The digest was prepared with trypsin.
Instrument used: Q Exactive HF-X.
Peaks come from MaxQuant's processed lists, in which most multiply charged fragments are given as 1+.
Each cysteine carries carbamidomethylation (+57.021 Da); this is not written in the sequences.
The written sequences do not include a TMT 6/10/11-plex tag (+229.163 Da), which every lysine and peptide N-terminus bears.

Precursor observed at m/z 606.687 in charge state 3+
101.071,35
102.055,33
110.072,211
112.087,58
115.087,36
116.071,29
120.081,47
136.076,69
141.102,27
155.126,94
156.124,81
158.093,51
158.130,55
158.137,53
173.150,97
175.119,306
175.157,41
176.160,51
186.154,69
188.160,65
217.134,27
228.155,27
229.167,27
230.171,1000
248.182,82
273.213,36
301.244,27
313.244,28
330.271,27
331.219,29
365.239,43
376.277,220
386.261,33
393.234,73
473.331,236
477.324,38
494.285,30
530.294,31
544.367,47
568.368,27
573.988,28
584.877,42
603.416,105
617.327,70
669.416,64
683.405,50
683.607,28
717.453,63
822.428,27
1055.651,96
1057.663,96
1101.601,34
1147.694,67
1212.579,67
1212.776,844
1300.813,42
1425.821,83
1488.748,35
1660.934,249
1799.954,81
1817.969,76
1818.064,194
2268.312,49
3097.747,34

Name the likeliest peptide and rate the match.
- YHSLTGGRPFPK [99%]

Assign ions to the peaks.
m/z 110.07: H immonium
m/z 112.09: R-NH3 immonium
m/z 120.08: F immonium
m/z 136.08: Y immonium
m/z 230.17: cleaved tag
m/z 365.24: a1
m/z 376.28: y1
m/z 393.23: b1
m/z 473.33: y2
m/z 530.29: b2
m/z 617.33: b3
m/z 717.45: y4
m/z 1101.60: b8
m/z 1425.82: y11